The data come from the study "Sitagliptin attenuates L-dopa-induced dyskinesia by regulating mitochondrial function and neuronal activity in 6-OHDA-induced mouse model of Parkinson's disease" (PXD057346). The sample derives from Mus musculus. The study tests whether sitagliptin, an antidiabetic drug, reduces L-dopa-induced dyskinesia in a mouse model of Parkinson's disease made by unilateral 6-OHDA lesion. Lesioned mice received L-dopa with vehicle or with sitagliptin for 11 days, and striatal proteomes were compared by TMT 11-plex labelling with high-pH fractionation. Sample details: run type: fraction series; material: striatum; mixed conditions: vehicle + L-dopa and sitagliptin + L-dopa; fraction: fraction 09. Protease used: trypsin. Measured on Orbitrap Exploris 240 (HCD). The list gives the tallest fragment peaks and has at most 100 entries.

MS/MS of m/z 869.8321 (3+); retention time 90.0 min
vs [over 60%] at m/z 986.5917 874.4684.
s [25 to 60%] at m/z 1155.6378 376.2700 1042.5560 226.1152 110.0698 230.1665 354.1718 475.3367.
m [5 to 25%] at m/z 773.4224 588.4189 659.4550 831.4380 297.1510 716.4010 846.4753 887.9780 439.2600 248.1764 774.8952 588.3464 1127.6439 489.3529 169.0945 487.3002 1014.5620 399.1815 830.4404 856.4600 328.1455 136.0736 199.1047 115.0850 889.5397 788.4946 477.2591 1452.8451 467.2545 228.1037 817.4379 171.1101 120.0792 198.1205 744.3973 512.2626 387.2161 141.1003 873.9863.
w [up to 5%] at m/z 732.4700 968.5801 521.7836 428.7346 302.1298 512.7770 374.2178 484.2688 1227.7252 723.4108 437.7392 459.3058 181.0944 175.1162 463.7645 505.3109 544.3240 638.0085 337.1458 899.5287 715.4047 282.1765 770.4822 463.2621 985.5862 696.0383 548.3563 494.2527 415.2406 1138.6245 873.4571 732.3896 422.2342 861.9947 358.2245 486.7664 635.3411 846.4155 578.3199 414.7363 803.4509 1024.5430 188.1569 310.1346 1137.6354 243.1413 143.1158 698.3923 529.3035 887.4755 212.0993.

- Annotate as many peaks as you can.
  141.1003	internal PA-CO
143.1158	internal GI-CO
169.0945	internal PA
171.1101	internal GI
181.0944	internal TP-H2O
198.1205	internal PQ-CO
199.1047	internal TP
226.1152	internal PQ
230.1665	whole tag
282.1765	internal PAL
297.1510	internal PQA
302.1298	internal TEA
310.1346	internal PTE-H2O
328.1455	internal PTE
354.1718	internal PQAG
374.2178	b2
376.2700	y1
399.1815	internal PTEA
459.3058	a3
467.2545	internal PQAGI
475.3367	y2
487.3002	b3
512.2626	internal PTEAL
578.3199	internal PALPQA
588.3464	b4
588.4189	y3
659.4550	y4
698.3923	b5-H2O
716.4010	b5
770.4822	y5-H2O
773.4224	b6
788.4946	y5
846.4753	a7
856.4600	b7-H2O
874.4684	b7
889.5397	y6
968.5801	y7-H2O
986.5917	y7
1014.5620	a9
1024.5430	b9-H2O
1042.5560	b9
1127.6439	a10
1137.6354	b10-H2O
1155.6378	b10
1227.7252	y10
1452.8451	y12

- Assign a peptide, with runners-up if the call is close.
  1. [+229.1629]-GSITQGTPALPQAGIPTEALVK[+229.1629] (prob. 0.99)

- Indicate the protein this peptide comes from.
  Nuclear receptor corepressor 1 (Ncor1, Q60974), residues 1174 to 1195.

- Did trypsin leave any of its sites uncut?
  The peptide contains none.

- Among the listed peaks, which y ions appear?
  y1, y2, y3, y4, y5, y6, y7, y10 and y12.